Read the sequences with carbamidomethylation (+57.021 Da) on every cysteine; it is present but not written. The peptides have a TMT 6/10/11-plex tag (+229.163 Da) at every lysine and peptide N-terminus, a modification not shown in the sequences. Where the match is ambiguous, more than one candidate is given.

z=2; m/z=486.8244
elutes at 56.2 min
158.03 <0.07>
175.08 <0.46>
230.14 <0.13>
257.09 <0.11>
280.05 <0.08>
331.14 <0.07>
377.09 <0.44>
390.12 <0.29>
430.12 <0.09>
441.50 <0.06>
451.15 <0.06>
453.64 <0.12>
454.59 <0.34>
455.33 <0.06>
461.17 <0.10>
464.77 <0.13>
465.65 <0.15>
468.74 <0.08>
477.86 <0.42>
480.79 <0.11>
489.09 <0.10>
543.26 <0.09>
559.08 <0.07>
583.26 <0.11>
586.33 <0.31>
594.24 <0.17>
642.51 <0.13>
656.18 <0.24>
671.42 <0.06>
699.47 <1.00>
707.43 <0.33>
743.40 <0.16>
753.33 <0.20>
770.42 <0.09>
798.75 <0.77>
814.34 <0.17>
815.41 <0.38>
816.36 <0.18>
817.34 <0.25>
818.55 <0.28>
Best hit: TVGVIVR 95%
Calculated mass: 971.6331 Da | Cleavages seen: 5 of 6 | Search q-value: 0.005 | Observed mass: 971.634 Da
Ions assigned:
- 158.03: y1-NH3+
- 175.08: y1+
- 257.09: y2-NH3+
- 331.14: b1+
- 430.12: b2+
- 477.86: prec-H2O++
- 543.26: y5+
- 586.33: b4+
- 642.51: y6+
- 671.42: a5+
- 699.47: b5+
- 798.75: b6+

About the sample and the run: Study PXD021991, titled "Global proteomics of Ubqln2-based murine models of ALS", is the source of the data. Species in the dataset: Homo sapiens and Mus musculus. Sample details: material: hippocampus; tmt channels: Ubqln2 knockout and wild type littermates mixed; method: TMT10-plex SPS-MS3, Orbitrap Fusion; fraction: 8. The digest was prepared with trypsin. Peptide fragmentation: CID. Fragment tolerance: 0.5 m/z.